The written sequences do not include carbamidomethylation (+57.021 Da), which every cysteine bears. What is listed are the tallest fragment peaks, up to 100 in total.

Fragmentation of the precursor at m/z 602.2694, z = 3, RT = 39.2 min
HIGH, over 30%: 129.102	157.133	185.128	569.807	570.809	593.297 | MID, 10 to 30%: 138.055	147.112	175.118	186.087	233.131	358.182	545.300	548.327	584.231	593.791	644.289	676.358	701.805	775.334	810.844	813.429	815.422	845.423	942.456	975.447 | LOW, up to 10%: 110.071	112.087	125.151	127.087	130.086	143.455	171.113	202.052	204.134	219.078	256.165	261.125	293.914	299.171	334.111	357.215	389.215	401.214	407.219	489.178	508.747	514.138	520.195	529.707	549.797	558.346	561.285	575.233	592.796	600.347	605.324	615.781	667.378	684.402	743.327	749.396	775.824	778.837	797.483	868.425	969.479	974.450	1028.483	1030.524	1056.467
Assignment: ALAM[Oxidation]DGTCTGEHGVGQGK (confidence 99%)
Modifications: oxidation on M4; Elemental formula: C71H117N23O28S2; Mass error: -0.9 ppm; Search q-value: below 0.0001
Peak labels:
147.11	y1
204.13	y2
389.22	y4
545.30	y6
868.43	y9
969.48	y10
615.78	y12(2+)
644.29	y13(2+)
701.81	y14(2+)
775.33	y15(2+)
810.84	y16(2+)
185.13	b2
256.17	b3
129.10	y1-H2O
130.09	y1-NH3
743.33	y15-CH4SO(2+)
778.84	y16-CH4SO(2+)
157.13	a2
110.07	H immonium

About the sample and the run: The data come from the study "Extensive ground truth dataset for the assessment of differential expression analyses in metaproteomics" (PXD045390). Protease used: trypsin. Instrument: Orbitrap Exploris 480 (fragmentation by HCD).